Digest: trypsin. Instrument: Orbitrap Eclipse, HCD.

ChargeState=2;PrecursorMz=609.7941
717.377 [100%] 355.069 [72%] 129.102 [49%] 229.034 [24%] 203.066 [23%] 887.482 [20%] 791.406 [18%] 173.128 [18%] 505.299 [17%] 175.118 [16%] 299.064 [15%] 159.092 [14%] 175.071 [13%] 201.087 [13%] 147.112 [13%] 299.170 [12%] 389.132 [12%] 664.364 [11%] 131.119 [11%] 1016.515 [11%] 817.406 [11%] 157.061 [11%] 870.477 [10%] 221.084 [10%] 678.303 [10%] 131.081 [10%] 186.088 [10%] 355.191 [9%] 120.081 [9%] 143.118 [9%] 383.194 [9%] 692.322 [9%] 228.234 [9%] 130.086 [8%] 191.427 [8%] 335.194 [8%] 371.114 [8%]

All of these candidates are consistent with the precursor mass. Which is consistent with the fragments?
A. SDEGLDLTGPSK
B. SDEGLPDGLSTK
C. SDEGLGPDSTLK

B
How many b and y ions does each candidate match? 6 for A, 8 for B and 6 for C.

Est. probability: 99%
Fragment annotation: 717.377 (y7); 129.102 (y1-H2O); 203.066 (b2); 887.482 (y9); 505.299 (y5); 175.071 (a2); 147.112 (y1); 389.132 (b4); 1016.515 (y10); 383.194 (int(GLPD)); 130.086 (y1-NH3); 335.194 (y3); 371.114 (b4-H2O)